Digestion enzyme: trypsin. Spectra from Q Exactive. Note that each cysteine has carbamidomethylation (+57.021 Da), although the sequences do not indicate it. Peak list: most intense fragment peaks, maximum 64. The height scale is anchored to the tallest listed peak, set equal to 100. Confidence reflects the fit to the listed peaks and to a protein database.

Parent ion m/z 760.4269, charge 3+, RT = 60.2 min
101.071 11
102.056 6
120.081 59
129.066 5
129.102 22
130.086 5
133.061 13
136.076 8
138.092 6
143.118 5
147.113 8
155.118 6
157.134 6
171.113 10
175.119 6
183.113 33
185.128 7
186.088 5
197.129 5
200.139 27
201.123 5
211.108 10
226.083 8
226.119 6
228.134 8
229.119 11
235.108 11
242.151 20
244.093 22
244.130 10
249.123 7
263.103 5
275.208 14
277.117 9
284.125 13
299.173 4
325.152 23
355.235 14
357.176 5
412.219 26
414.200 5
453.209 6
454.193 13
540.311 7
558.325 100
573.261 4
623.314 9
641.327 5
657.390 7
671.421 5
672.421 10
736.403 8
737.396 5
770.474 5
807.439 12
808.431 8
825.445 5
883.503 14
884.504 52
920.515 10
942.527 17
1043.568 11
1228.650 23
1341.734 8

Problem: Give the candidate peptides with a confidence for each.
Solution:
1. QVNEIGIAIIGQTGDLVPADKK	0.99

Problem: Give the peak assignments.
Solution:
* 147.113 = y1
* 275.208 = y2
* 558.325 = y5
* 657.390 = y6
* 770.474 = y7
* 942.527 = y9
* 1043.568 = y10
* 1228.650 = y12
* 1341.734 = y13
* 228.134 = b2
* 641.327 = b6
* 825.445 = b8
* 129.102 = y1-H2O
* 130.086 = y1-NH3
* 540.311 = y5-H2O
* 211.108 = b2-NH3
* 325.152 = b3-NH3
* 453.209 = b4-H2O
* 454.193 = b4-NH3
* 623.314 = b6-H2O
* 736.403 = b7-H2O
* 807.439 = b8-H2O
* 808.431 = b8-NH3
* 920.515 = b9-H2O
* 101.071 = a1
* 200.139 = a2
* 143.118 = IG-CO internal
* 157.134 = IA-CO internal
* 171.113 = IG internal
* 185.128 = IA internal
* 186.088 = GQ internal
* 197.129 = VP internal
* 201.123 = DL-CO internal
* 226.083 = NE-H2O internal
* 229.119 = DL internal
* 242.151 = GIA internal
* 244.093 = NE internal
* 244.130 = DK internal
* 284.125 = PAD internal
* 299.173 = IGQ internal
* 355.235 = IGIA internal
* 357.176 = NEI internal
* 412.219 = PADK internal
* 414.200 = NEIG internal
* 102.056 = immonium E

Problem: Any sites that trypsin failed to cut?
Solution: 1, namely after K21.

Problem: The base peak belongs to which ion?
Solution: mz=558.325; ion=y5; description=the last 5 residues (PADKK), charge 1+

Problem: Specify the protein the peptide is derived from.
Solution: thymidine phosphorylase (FUT82_12420, A0AAE6IV10, Treponema phagedenis), residues 142 to 163.